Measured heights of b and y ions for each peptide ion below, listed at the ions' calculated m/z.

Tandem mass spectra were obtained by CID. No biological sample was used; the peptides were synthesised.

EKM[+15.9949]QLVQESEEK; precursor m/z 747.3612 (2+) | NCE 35
258.145=117 <b2>
276.155=201 <y2>
375.169=7 <y6++>
405.180=114 <b3>
405.198=114 <y3>
437.229=23 <b7++>
481.245=65 <y8++>
492.230=548 <y4>
533.239=92 <b4>
545.266=21 <b9++>
545.275=21 <y9++>
609.787=46 <b10++>
618.792=132 <y10++>
621.273=417 <y5>
646.323=191 <b5>
674.308=91 <b11++>
848.400=1000 <y7>
873.450=71 <b7>
961.484=476 <y8>
1002.492=210 <b8>
1089.525=474 <b9>
1089.542=474 <y9>
1218.567=291 <b10>
1236.578=673 <y10>
1347.610=110 <b11>
1364.673=23 <y11>

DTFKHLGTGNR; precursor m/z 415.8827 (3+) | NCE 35
145.085=13 <y2++>
175.119=28 <y1>
217.082=201 <b2>
224.119=19 <y4++>
252.630=6 <y5++>
289.162=31 <y2>
309.172=153 <y6++>
315.156=96 <b5++>
346.183=201 <y3>
364.150=19 <b3>
371.698=491 <b6++>
377.701=1000 <y7++>
400.208=157 <b7++>
441.749=260 <y8++>
447.231=369 <y4>
450.732=42 <b8++>
479.243=1 <b9++>
492.245=30 <b4>
504.252=875 <y5>
515.283=793 <y9++>
536.265=38 <b10++>
565.807=60 <y10++>
617.337=118 <y6>
629.304=262 <b5>
742.388=3 <b6>
754.395=39 <y7>
799.410=8 <b7>

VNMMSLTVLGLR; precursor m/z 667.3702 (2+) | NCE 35
214.119=112 <b2>
288.203=82 <y2>
345.159=696 <b3>
345.224=696 <y3>
386.258=2 <y7++>
458.309=459 <y4>
476.200=96 <b4>
557.377=217 <y5>
560.815=69 <y10++>
563.232=40 <b5>
617.836=49 <y11++>
658.425=1000 <y6>
676.316=41 <b6>
771.509=239 <y7>
777.363=57 <b7>
858.541=707 <y8>
876.432=122 <b8>
989.516=533 <b9>
989.581=533 <y9>
1046.537=66 <b10>
1120.622=285 <y10>
1159.621=76 <b11>
1234.665=7 <y11>

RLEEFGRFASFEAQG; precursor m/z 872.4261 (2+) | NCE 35
270.192=33 <b2>
275.135=6 <y3>
399.235=137 <b3>
404.178=5 <y4>
444.738=59 <b7++>
518.272=22 <b8++>
528.278=234 <b4>
535.257=6 <y10++>
551.246=24 <y5>
553.791=40 <b9++>
597.307=84 <b10++>
638.278=20 <y6>
670.841=104 <b11++>
673.312=10 <y12++>
675.346=64 <b5>
709.315=9 <y7>
732.367=62 <b6>
735.362=1000 <b12++>
770.881=199 <b13++>
834.910=438 <b14++>
856.384=27 <y8>
888.469=44 <b7>
1012.485=30 <y9>
1035.537=12 <b8>
1069.506=83 <y10>
1106.574=23 <b9>
1193.606=4 <b10>
1216.575=394 <y11>
1340.675=5 <b11>
1345.617=196 <y12>
1469.717=1 <b12>
1474.660=64 <y13>
1540.754=9 <b13>
1587.744=87 <y14>
1668.813=1 <b14>

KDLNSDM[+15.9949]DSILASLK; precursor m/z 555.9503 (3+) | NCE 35
179.110=2 <b3++>
236.132=2 <b4++>
244.129=23 <b2>
260.197=31 <y2>
266.179=48 <y5++>
322.721=48 <y6++>
337.161=22 <b6++>
347.229=171 <y3>
357.213=56 <b3>
366.237=25 <y7++>
410.679=94 <b7++>
418.266=373 <y4>
423.750=23 <y8++>
468.192=127 <b8++>
471.256=71 <b4>
497.268=130 <y9++>
511.708=568 <b9++>
531.350=1000 <y5>
558.288=3 <b5>
568.250=135 <b10++>
598.297=38 <y11++>
624.792=224 <b11++>
644.434=397 <y6>
655.319=50 <y12++>
660.311=142 <b12++>
673.315=123 <b6>
703.827=78 <b13++>
711.861=37 <y13++>
731.466=139 <y7>
760.369=40 <b14++>
769.374=21 <y14++>
820.351=42 <b7>
846.493=156 <y8>
935.378=28 <b8>
993.529=25 <y9>
1022.410=78 <b9>
1108.555=1 <y10>
1135.494=44 <b10>

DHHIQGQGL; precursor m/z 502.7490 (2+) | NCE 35
189.123=115 <y2>
252.122=5 <b4++>
253.093=114 <b2>
316.151=45 <b5++>
317.182=43 <y3>
344.662=61 <b6++>
374.203=181 <y4>
376.706=1 <y7++>
390.152=208 <b3>
408.691=1000 <b7++>
437.202=631 <b8++>
445.236=75 <y8++>
502.262=1 <y5>
503.236=11 <b4>
615.346=60 <y6>
631.295=642 <b5>
688.316=89 <b6>
752.405=73 <y7>
816.375=244 <b7>
873.396=48 <b8>

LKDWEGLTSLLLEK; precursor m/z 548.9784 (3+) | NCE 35
179.110=1 <b3++>
195.123=3 <y3++>
242.186=133 <b2>
251.665=11 <y4++>
272.150=21 <b4++>
276.155=125 <y2>
308.207=27 <y5++>
336.671=78 <b5++>
351.723=135 <y6++>
357.213=45 <b3>
365.182=61 <b6++>
389.239=422 <y3>
402.247=896 <y7++>
421.724=650 <b7++>
458.789=170 <y8++>
472.248=637 <b8++>
487.300=73 <y9++>
502.324=770 <y4>
515.764=149 <b9++>
543.293=34 <b4>
551.821=3 <y10++>
572.306=269 <b10++>
615.408=561 <y5>
628.848=340 <b11++>
644.861=28 <y11++>
672.335=324 <b5>
685.390=227 <b12++>
702.374=1000 <y12++>
702.440=1000 <y6>
729.357=203 <b6>
749.911=285 <b13++>
766.422=51 <y13++>
803.487=974 <y7>
842.441=542 <b7>
916.571=23 <y8>
943.488=107 <b8>
973.593=49 <y9>
1030.520=35 <b9>
1102.635=5 <y10>
1143.604=21 <b10>
1256.688=7 <b11>
1369.773=1 <b12>

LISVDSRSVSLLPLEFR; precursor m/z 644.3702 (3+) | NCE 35
226.119=5 <y3++>
227.175=37 <b2>
314.207=13 <b3>
322.187=24 <y2>
331.187=154 <y5++>
387.729=36 <y6++>
413.276=8 <b4>
429.738=7 <b8++>
444.271=7 <y7++>
451.230=23 <y3>
479.272=43 <b9++>
487.787=22 <y8++>
522.788=45 <b10++>
528.303=15 <b5>
537.321=2 <y9++>
564.314=34 <y4>
579.330=386 <b11++>
615.335=9 <b6>
635.872=527 <b12++>
658.888=5 <y11++>
661.367=1000 <y5>
684.398=13 <b13++>
702.404=33 <y12++>
740.940=14 <b14++>
759.917=60 <y13++>
771.436=8 <b7>
774.451=105 <y6>
805.462=13 <b15++>
809.452=42 <y14++>
852.968=667 <y15++>
858.468=14 <b8>
878.996=4 <b16++>
887.535=26 <y7>
909.510=12 <y16++>
957.536=32 <b9>
974.567=77 <y8>
1044.568=29 <b10>
1073.635=1 <y9>
1157.652=67 <b11>
1160.667=4 <y10>
1270.737=46 <b12>
1367.789=1 <b13>